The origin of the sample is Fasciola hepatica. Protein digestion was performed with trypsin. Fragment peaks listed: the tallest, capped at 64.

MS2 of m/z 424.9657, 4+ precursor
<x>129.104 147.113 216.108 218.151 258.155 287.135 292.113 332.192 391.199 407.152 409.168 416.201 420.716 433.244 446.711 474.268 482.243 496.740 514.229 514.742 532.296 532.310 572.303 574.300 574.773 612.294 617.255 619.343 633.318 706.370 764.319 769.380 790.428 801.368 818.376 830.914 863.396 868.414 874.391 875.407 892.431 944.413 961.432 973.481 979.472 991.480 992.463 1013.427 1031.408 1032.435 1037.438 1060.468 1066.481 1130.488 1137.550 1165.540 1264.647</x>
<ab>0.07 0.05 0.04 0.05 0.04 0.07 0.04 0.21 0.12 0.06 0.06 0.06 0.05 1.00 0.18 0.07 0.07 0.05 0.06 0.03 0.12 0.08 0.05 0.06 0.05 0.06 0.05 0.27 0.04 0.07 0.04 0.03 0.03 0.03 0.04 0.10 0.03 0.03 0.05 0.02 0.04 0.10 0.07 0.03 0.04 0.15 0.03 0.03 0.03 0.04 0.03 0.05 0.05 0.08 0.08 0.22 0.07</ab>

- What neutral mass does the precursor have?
  The calculation (m/z − 1.00728) × 4 returns 1695.834 Da.

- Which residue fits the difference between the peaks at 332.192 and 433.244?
  The spacing of 101.052 matches threonine (T), whose residue mass is 101.048.

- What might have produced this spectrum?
  KFDEKEDVSSVTNAK (99%)

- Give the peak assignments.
  y1-H2O (129.104) | y1 (147.113) | y2 (218.151) | int. TNA (287.135) | y3 (332.192) | b3 (391.199) | p-NH3++++ (420.716) | y4 (433.244) | b7++ (446.711) | y5 (532.310) | y6 (619.343) | y7 (706.370) | b7-H2O (874.391) | b8 (991.480) | a10 (1137.550) | b10 (1165.540)

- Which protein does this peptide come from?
  Translation machinery-associated protein 20 (D915_006787, A0A4E0RNF3), residues 4 to 18.